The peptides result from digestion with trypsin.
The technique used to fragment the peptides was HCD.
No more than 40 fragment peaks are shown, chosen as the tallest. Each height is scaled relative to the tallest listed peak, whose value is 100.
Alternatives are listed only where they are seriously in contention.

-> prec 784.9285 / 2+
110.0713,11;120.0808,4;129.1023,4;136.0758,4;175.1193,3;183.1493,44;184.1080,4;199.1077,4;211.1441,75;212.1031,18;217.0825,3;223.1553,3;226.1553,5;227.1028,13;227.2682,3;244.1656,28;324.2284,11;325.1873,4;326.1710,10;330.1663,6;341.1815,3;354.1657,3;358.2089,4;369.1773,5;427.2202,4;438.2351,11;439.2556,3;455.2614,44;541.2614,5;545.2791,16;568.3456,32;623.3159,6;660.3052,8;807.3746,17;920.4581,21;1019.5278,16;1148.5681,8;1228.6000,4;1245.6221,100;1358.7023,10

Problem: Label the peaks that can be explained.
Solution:
175.1193 y1 +R
545.2791 y5
660.3052 y6 +D
807.3746 y7 +F
920.4581 y8 +L
1019.5278 y9 +V
1148.5681 y10 +E
1245.6221 y11 +P
623.3159 y11²⁺
1358.7023 y12 +L
211.1441 b2 +PL
324.2284 b3 +L
1228.6000 y11-NH3
183.1493 a2
199.1077 int(PE-CO)
227.1028 int(PE)
326.1710 int(PEV)
439.2556 int(LPEV)
120.0808 imm F

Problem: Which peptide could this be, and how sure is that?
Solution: PLLPEVLFDNGQAR (99%)

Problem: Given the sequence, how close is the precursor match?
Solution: m/z calculated: 784.9252. Resulting error: +4.2 ppm.

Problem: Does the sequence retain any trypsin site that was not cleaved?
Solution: There are none.

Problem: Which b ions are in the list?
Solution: b2 and b3.